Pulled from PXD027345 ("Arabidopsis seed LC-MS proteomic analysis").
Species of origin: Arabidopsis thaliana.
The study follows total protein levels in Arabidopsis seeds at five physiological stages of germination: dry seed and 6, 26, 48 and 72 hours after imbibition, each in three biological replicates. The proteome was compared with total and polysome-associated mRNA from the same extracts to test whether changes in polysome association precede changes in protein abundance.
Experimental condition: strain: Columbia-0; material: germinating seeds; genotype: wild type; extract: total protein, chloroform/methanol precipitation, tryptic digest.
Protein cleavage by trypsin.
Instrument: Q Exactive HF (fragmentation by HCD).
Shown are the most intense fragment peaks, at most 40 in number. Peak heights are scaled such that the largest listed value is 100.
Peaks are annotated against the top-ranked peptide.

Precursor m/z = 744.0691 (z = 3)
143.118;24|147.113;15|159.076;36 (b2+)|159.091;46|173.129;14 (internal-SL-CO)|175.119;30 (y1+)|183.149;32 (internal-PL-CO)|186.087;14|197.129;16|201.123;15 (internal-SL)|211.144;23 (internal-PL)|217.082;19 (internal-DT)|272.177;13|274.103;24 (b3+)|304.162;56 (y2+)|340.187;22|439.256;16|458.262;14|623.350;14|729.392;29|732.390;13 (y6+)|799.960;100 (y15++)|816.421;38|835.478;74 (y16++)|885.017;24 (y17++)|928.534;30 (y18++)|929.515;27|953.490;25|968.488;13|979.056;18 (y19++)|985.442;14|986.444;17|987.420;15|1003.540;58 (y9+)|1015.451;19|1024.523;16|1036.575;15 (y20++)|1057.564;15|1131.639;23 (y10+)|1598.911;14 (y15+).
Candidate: SADTSVAPLGSLKGTLTIVDER - secure, 99%
Mods: none
Calculated monoisotopic mass: 2229.1852 Da
Error: +0.1 ppm
Explained intensity: 59%
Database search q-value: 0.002